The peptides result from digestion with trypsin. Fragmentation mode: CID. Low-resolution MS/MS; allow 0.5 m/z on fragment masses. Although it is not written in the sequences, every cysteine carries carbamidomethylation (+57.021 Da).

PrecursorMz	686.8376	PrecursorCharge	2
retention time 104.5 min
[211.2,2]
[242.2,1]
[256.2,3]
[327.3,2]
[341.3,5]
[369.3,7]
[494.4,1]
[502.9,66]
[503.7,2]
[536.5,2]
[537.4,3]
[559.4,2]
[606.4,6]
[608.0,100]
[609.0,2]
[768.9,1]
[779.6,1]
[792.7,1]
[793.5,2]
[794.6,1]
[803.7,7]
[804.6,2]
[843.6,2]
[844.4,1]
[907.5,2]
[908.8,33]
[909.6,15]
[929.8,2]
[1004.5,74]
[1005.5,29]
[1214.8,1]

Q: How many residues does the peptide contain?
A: Residue count: 12.

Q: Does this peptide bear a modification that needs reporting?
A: No modification to report.

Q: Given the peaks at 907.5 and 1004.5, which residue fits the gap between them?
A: It works out to 97.0, which fits proline (P) (residue mass 97.1).

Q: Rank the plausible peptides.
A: SAPIPNDPFCVR (99%)

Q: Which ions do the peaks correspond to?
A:
y10++	608.0
y8+	1004.5
y8++	502.9
y8+ isotope	1005.5
b4+	369.3
a4+	341.3
y7+	907.5

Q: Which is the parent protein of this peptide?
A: Alkylphosphonate ABC transporter (B9G79_14220, A0A1Z3NAY7, Bdellovibrio bacteriovorus), residues 221 to 232 (other genes whose proteins hold it: 2).

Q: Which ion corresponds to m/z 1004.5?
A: Ion: y8+. m/z: 1004.5. Corresponds to the last 8 residues (PNDPFCVR), charge 1+.

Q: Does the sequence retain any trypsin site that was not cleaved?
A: Zero.